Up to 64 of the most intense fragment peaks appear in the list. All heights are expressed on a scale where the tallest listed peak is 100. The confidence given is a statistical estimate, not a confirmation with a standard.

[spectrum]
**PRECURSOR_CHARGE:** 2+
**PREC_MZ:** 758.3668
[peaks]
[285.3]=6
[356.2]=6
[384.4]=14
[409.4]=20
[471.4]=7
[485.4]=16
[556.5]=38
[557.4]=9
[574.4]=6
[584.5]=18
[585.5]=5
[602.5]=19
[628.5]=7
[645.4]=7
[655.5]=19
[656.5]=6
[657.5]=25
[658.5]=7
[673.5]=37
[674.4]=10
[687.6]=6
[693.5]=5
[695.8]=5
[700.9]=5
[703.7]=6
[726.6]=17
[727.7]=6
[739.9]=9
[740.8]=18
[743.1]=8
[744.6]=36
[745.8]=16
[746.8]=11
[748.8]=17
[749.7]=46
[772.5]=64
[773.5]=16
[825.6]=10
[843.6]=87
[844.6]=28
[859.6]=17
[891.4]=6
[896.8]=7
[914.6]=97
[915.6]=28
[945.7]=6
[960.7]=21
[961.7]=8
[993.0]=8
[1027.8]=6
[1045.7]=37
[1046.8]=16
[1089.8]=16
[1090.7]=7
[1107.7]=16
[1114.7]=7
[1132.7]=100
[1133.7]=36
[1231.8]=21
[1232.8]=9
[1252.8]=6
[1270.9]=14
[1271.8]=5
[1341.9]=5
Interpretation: AAAAVSMAADTFYAR
P(correct): 0.99
Molecular formula: C66H102N18O21S
Calculated mass: 1514.7188 Da
Matched intensity: 86%
Bonds covered: 12 of 14
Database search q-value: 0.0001
Measured neutral mass: 1514.719 Da
Peak labels:
* 285.3 = b4
* 384.4 = b5
* 409.4 = y3
* 471.4 = b6
* 556.5 = y4
* 557.4 = y4+i
* 574.4 = a7
* 584.5 = b7-H2O
* 602.5 = b7
* 655.5 = b8-H2O
* 657.5 = y5
* 658.5 = y5+i
* 673.5 = b8
* 674.4 = b8+i
* 687.6 = y13(2+)
* 726.6 = b9-H2O
* 727.7 = b9-H2O+i
* 744.6 = b9
* 745.8 = b9+i
* 749.7 = p-H2O(2+)
* 772.5 = y6
* 773.5 = y6+i
* 825.6 = y7-H2O
* 843.6 = y7
* 844.6 = y7+i
* 859.6 = b10
* 914.6 = y8
* 915.6 = y8+i
* 960.7 = b11
* 961.7 = b11+i
* 1027.8 = y9-H2O
* 1045.7 = y9
* 1046.8 = y9+i
* 1089.8 = b12-H2O
* 1107.7 = b12
* 1114.7 = y10-H2O
* 1132.7 = y10
* 1133.7 = y10+i
* 1231.8 = y11
* 1232.8 = y11+i
* 1252.8 = b13-H2O
* 1270.9 = b13
* 1271.8 = b13+i
* 1341.9 = b14

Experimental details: The sample under study is from Selaginella moellendorffii. The sample: run type: fraction series; material: green tissue; extract: native protein extract, size exclusion chromatography; fraction: SEC fraction 26. enzyme=trypsin. MS used: Orbitrap Fusion Lumos. Fragment tolerance: 0.5 m/z.